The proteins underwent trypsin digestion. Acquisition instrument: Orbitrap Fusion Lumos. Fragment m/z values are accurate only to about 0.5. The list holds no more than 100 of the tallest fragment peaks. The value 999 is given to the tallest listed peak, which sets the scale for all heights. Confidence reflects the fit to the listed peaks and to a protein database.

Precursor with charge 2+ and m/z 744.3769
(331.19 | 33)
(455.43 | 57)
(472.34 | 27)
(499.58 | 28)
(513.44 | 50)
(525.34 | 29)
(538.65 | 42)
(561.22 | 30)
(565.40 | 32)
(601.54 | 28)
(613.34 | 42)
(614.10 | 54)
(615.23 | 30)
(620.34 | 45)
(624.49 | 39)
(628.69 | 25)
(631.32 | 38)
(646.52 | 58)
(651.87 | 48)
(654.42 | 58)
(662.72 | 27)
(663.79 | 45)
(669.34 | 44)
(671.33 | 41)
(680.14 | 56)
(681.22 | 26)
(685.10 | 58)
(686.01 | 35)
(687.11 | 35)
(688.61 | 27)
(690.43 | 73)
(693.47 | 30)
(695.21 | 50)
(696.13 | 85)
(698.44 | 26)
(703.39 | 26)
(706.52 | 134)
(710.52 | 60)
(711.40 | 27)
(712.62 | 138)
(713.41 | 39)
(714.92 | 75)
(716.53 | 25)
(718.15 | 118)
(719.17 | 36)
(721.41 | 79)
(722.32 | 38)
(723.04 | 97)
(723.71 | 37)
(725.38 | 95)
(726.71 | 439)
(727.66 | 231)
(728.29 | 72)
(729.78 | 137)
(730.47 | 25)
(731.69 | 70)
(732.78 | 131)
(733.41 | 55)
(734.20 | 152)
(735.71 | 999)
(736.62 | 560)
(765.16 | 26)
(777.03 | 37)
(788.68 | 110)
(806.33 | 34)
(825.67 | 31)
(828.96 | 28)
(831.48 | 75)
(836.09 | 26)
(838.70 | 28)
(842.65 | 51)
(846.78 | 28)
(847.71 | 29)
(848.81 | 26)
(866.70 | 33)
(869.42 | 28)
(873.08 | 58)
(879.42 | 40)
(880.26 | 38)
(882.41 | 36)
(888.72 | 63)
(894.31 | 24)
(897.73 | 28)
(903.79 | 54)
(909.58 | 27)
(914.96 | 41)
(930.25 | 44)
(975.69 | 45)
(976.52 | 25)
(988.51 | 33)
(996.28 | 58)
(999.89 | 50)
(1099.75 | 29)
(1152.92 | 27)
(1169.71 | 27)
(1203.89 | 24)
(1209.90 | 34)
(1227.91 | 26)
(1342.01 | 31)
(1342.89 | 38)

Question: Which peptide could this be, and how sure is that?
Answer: QRLDESLGQAQDK, 98%

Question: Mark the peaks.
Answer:
* 882.41 = b8-NH3
* 735.71 = prec-H2O++

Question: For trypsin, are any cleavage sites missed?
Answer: The number of missed sites is 1: after R2.

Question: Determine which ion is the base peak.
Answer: The peak at m/z 735.71 comes from prec-H2O++, that is, the whole peptide after loss of water.

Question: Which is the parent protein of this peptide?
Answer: Uncharacterized protein (SELMODRAFT_445928, D8SMD2), residues 173 to 185.